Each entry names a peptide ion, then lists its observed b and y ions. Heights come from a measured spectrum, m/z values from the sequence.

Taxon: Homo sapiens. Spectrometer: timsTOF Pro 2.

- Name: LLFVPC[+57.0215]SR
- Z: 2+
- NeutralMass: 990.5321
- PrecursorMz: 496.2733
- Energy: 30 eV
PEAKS
374.244 : 0.44 <b3>
422.182 : 0.26 <y3>
519.234 : 1.00 <y4>
570.365 : 0.42 <b5>
618.303 : 0.51 <y5>
765.371 : 0.93 <y6>
878.455 : 0.18 <y7>
$$$$

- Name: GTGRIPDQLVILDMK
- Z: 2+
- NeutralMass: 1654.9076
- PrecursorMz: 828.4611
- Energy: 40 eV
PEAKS
278.153 : 0.52 <y2>
372.199 : 0.23 <b4>
393.180 : 0.33 <y3>
485.283 : 0.12 <b5>
506.264 : 0.53 <y4>
619.348 : 0.22 <y5>
697.363 : 1.00 <b7>
718.417 : 0.19 <y6>
825.421 : 0.20 <b8>
831.501 : 0.40 <y7>
938.505 : 0.09 <b9>
959.559 : 0.24 <y8>
1037.574 : 0.38 <b10>
1150.658 : 0.36 <b11>
1171.639 : 0.25 <y10>
1263.742 : 0.18 <b12>
1284.723 : 0.33 <y11>
1378.769 : 0.73 <b13>
1509.809 : 0.11 <b14>
$$$$

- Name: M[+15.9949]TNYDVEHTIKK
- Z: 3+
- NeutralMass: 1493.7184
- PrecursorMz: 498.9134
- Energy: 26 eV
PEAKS
249.090 : 0.46 <b2>
275.208 : 0.30 <y2>
313.703 : 0.60 <y5 2+>
363.133 : 0.07 <b3>
378.224 : 0.54 <y6 2+>
388.292 : 0.36 <y3>
427.758 : 0.64 <y7 2+>
485.272 : 0.56 <y8 2+>
489.340 : 0.16 <y4>
503.700 : 0.65 <b8 2+>
526.197 : 0.35 <b4>
566.803 : 0.14 <y9 2+>
623.825 : 1.00 <y10 2+>
626.398 : 0.67 <y5>
674.349 : 0.34 <y11 2+>
740.292 : 0.33 <b6>
755.441 : 0.16 <y6>
854.509 : 0.07 <y7>
869.335 : 0.17 <b7>
969.536 : 0.20 <y8>
1132.600 : 0.17 <y9>
$$$$

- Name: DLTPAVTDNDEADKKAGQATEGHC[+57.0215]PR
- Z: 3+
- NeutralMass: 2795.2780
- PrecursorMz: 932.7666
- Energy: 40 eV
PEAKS
272.172 : 0.88 <y2>
330.166 : 0.38 <b3>
498.256 : 0.19 <b5>
597.324 : 0.98 <b6>
626.283 : 0.16 <y5>
698.372 : 0.45 <b7>
755.325 : 0.39 <y6>
935.429 : 0.16 <y17 2+>
935.445 : 0.56 <b18 2+>
992.451 : 0.88 <y18 2+>
1021.487 : 0.16 <b20 2+>
1049.964 : 0.19 <y19 2+>
1055.469 : 0.20 <y9>
1100.488 : 1.00 <y20 2+>
1112.490 : 0.48 <y10>
1150.022 : 0.62 <y21 2+>
1234.067 : 0.61 <y23 2+>
1284.591 : 0.17 <y24 2+>
$$$$